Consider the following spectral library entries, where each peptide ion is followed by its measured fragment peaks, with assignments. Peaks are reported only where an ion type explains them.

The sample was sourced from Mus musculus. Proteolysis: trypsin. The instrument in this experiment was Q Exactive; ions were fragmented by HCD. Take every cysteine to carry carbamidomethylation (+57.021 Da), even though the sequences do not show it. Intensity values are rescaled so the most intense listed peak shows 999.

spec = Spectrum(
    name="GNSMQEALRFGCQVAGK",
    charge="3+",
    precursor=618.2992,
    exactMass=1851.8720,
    peaks=[
    (129.103, 486, "y1-H2O"),
    (130.087, 194, "y1-NH3"),
    (147.113, 290, "y1"),
    (155.046, 256, "b2-NH3"),
    (172.072, 376, "b2"),
    (186.124, 112, "y2-H2O"),
    (204.135, 351, "y2"),
    (240.098, 38, "int QE-H2O"),
    (241.094, 283, "b3-H2O"),
    (242.077, 161, "b3-NH3"),
    (258.110, 38, "int QE"),
    (259.105, 228, "b3"),
    (275.172, 295, "y3"),
    (374.240, 46, "y4"),
    (511.763, 117, "y9++"),
    (512.264, 129, "y9++ isotope"),
    (568.304, 130, "y10++"),
    (603.828, 377, "y11++"),
    (659.336, 83, "y12-H2O++"),
    (668.347, 753, "y12++"),
    (719.349, 40, "y7"),
    (723.867, 573, "y13-NH3++"),
    (732.377, 999, "y13++"),
    (797.897, 505, "y14++"),
    (832.402, 101, "y15-H2O++"),
    (841.413, 701, "y15++"),
    (866.421, 112, "y8"),
    (1022.526, 48, "y9")
]
)
Reliability: 0.99

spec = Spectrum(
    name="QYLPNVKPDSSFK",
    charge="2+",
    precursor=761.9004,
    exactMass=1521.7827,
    peaks=[
    (120.081, 93, "imm. F"),
    (129.103, 127, "y1-H2O"),
    (130.087, 61, "y1-NH3"),
    (136.076, 225, "imm. Y"),
    (147.113, 130, "y1"),
    (184.109, 14, "int PN-CO"),
    (212.104, 139, "int PN"),
    (264.135, 377, "a2"),
    (274.118, 161, "b2-H2O"),
    (275.104, 60, "b2-NH3"),
    (277.157, 55, "y2-NH3"),
    (292.130, 499, "b2"),
    (294.181, 92, "y2"),
    (300.122, 15, "int PDS"),
    (311.172, 120, "int PNV"),
    (381.217, 20, "y3"),
    (387.204, 160, "b3-H2O"),
    (405.214, 479, "b3"),
    (424.258, 14, "int LPNV"),
    (439.268, 60, "int PNVK"),
    (450.240, 17, "y4-H2O"),
    (468.247, 169, "y4"),
    (511.272, 19, "y9++"),
    (550.791, 25, "y10-H2O++"),
    (551.287, 50, "y10-NH3++"),
    (559.798, 539, "y10++"),
    (563.287, 26, "b10-NH3++"),
    (607.335, 25, "y11-H2O++"),
    (616.339, 208, "y11++"),
    (651.349, 70, "int PNVKPD"),
    (662.318, 57, "y6-H2O"),
    (680.325, 438, "y6"),
    (698.360, 80, "b6-NH3"),
    (752.894, 354, "p-H2O++"),
    (753.390, 707, "p-NH3++"),
    (808.422, 190, "y7"),
    (907.487, 57, "y8"),
    (1021.532, 73, "y9"),
    (1055.555, 15, "b9"),
    (1100.574, 30, "y10-H2O"),
    (1101.570, 66, "y10-NH3"),
    (1118.588, 999, "y10"),
    (1231.678, 116, "y11")
]
)
Reliability: 0.99

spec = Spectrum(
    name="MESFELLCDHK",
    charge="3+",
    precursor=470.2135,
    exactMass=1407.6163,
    peaks=[
    (102.056, 275, "imm. E"),
    (104.054, 842, "imm. M"),
    (110.072, 389, "imm. H"),
    (120.081, 999, "imm. F"),
    (129.103, 162, "y1-H2O"),
    (130.087, 100, "y1-NH3"),
    (133.043, 60, "imm. C(cam)"),
    (147.113, 214, "y1"),
    (189.088, 31, "int ES-CO"),
    (199.072, 78, "int ES-H2O"),
    (207.113, 827, "int SF-CO"),
    (215.140, 66, "int EL-CO"),
    (217.082, 53, "int ES"),
    (225.099, 57, "int DH-CO"),
    (233.096, 531, "a2"),
    (235.108, 283, "int SF"),
    (243.135, 64, "int EL"),
    (249.125, 59, "int FE-CO"),
    (253.094, 86, "int DH"),
    (261.091, 284, "b2"),
    (266.162, 200, "y2-H2O"),
    (277.119, 254, "int FE"),
    (284.172, 478, "y2"),
    (330.111, 58, "b3-H2O"),
    (336.663, 73, "y5++"),
    (346.140, 152, "int ESF-H2O"),
    (348.124, 64, "b3"),
    (364.151, 289, "int ESF"),
    (381.188, 60, "y3-H2O"),
    (390.203, 68, "int FEL"),
    (393.203, 33, "y6++"),
    (399.200, 111, "y3"),
    (413.125, 125, "int CDH"),
    (448.718, 116, "y7-H2O++"),
    (457.725, 90, "y7++"),
    (477.180, 89, "b4-H2O"),
    (477.238, 53, "int SFEL"),
    (493.193, 58, "int ESFE"),
    (531.261, 74, "y8++"),
    (541.219, 127, "y4-H2O"),
    (542.209, 30, "y4-NH3"),
    (559.231, 641, "y4"),
    (574.774, 241, "y9++"),
    (624.237, 58, "b5"),
    (630.289, 117, "y10-H2O++"),
    (639.297, 112, "y10++"),
    (654.304, 110, "y5-H2O"),
    (672.315, 697, "y5"),
    (785.398, 481, "y6"),
    (896.429, 131, "y7-H2O"),
    (914.443, 341, "y7"),
    (1061.509, 30, "y8")
]
)
Reliability: 0.99